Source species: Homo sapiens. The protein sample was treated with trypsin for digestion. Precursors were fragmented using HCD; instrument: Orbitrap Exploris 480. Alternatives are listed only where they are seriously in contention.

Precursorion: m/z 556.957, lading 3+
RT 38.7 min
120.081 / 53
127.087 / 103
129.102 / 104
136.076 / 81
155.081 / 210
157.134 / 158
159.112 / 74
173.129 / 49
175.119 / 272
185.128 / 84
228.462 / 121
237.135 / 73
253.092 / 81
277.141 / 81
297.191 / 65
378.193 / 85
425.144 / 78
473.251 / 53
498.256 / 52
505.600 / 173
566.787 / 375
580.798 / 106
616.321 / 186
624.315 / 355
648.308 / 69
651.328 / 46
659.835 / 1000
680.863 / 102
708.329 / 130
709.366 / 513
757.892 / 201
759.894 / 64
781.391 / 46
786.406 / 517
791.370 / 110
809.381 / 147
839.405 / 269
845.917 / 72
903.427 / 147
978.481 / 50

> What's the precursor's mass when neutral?
1667.849 Da, obtained as 3 × (m/z − 1.00728).

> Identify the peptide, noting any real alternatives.
  PGPGLSSQTAGAAGWRR (confidence 99%)

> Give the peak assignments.
y16²⁺ (786.406); y14²⁺ (709.366); y12²⁺ (624.315); y1 (175.119); b2 (155.081); y15²⁺ (757.892); y15³⁺ (505.600); y11²⁺ (580.798); a2 (127.087); y13²⁺ (680.863); y9²⁺ (473.251)